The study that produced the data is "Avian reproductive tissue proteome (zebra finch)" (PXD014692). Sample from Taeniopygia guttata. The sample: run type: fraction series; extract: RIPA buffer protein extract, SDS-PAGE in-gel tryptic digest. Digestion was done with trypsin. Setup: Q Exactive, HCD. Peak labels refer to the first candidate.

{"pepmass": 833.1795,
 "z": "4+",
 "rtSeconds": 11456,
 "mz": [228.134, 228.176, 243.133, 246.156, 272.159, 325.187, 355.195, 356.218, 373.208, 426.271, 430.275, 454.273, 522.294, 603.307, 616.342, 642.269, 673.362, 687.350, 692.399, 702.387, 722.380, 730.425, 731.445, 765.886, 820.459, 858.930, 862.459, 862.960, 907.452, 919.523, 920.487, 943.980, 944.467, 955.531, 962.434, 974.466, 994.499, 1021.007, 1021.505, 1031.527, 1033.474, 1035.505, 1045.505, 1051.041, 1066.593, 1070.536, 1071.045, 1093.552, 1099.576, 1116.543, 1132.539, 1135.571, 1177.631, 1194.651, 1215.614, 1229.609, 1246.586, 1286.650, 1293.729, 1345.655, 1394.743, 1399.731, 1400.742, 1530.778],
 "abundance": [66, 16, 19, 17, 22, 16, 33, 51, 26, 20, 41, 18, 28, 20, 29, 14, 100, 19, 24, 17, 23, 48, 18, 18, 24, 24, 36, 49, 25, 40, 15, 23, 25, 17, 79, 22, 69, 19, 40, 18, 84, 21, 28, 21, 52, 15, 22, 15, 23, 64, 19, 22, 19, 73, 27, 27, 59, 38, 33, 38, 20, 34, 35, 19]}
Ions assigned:
* 246.156 = y2 +AR
* 430.275 = y4 +AL
* 616.342 = y6 +GE
* 673.362 = y7 +G
* 962.434 = y9 +EC(+57.02)
* 1033.474 = y10 +A
* 1132.539 = y11 +V
* 1246.586 = y12 +N
* 1345.655 = y13 +V
* 1530.778 = y15 +GK
* 765.886 = y15++
* 858.930 = y16++ +W
* 943.980 = y18++ +GL
* 994.499 = y19++ +T
* 1051.041 = y20++ +I
* 228.134 = b2 +VQ
* 1116.543 = b9
* 1229.609 = b10 +L
* 722.380 = b12++ +IT
* 1099.576 = b19++
* 272.159 = int ITG
Shortlist:
1. VQW(+15.99)TAEEKQLITGLWGKVNVAEC(+57.02)GGEALAR 65%